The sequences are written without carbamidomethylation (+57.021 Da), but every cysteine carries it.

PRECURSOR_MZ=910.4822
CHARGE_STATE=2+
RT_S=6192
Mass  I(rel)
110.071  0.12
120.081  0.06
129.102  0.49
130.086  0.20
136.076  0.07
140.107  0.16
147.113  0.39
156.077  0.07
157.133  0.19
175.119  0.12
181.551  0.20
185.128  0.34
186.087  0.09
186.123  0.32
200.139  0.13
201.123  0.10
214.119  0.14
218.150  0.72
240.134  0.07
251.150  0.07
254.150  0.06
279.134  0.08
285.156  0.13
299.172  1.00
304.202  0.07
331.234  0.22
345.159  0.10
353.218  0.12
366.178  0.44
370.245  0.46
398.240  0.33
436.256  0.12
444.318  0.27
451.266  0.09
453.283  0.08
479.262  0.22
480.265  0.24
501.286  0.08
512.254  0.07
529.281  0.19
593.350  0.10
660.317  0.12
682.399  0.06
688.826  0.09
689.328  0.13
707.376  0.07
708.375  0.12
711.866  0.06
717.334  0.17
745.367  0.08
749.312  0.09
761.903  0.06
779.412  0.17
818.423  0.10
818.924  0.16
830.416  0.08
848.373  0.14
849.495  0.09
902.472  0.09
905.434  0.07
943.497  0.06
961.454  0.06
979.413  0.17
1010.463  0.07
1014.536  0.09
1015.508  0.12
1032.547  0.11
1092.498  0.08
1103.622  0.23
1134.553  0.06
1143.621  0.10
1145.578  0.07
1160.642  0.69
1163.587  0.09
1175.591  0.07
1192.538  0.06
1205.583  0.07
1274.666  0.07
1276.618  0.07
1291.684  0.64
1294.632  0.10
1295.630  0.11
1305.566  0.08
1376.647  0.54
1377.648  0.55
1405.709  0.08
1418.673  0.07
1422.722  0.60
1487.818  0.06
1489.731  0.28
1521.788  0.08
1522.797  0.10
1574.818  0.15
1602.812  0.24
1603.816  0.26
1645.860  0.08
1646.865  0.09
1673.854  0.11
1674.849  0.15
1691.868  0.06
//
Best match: LANVMMGPYRQDLLAK, confident, 99%
Modified residues: none; Molecular formula: C80H134N22O22S2; Bond coverage: 10 of 15; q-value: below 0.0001; Protein: Vinculin (VCL, P18206); Taxon: Homo sapiens; Precursor neutral mass: 1818.950 Da; Order not shown by the fragments: L1-A2, P8-D12
Fragment matches: y1-H2O+ (129.102), y1-NH3+ (130.086), Imm-Y (136.076), y1+ (147.113), a2+ (157.133), b2+ (185.128), internal AN (186.087), internal NV-CO (186.123), y2-H2O+ (200.139), y2-NH3+ (201.123), internal NV (214.119), y2+ (218.150), internal ANV (285.156), b3+ (299.172), y3+ (331.234), internal NVM (345.159), a4+ (370.245), b4+ (398.240), y4+ (444.318), a5+ (501.286), b5-NH3+ (512.254), b5+ (529.281), b6+ (660.317), b12++ (688.826), b12++ isotope (689.328), y12++ (711.866), b13++ (745.367), y14++ (818.423), y14++ isotope (818.924), y9+ (1103.622), y10-NH3+ (1143.621), y10+ (1160.642), y11-NH3+ (1274.666), y11+ (1291.684), b12+ (1376.647), b12+ isotope (1377.648), y12-NH3+ (1405.709), y12+ (1422.722), b13+ (1489.731), y13+ (1521.788), y13+ isotope (1522.797), a14+ (1574.818), b14+ (1602.812), b14+ isotope (1603.816), a15+ (1645.860), a15+ isotope (1646.865), b15+ (1673.854), b15+ isotope (1674.849)

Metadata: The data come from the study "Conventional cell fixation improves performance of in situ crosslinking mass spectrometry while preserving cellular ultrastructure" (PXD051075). Species in the dataset: Escherichia coli and Homo sapiens. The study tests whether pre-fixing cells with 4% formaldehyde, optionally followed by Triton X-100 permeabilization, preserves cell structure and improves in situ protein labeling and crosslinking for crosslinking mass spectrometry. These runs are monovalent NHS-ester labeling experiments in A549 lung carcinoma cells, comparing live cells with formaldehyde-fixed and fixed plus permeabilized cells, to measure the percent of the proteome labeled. Sample conditions: strain: A549; material: cells; treatment: no fixation; dose: 1 mM labeling reagent; time: 30 min labeling; medium: Ham's F-12K with 10% FBS. Peptides were generated by digestion with trypsin. Mass spectrometer: Orbitrap Eclipse. Fragmentation method: HCD.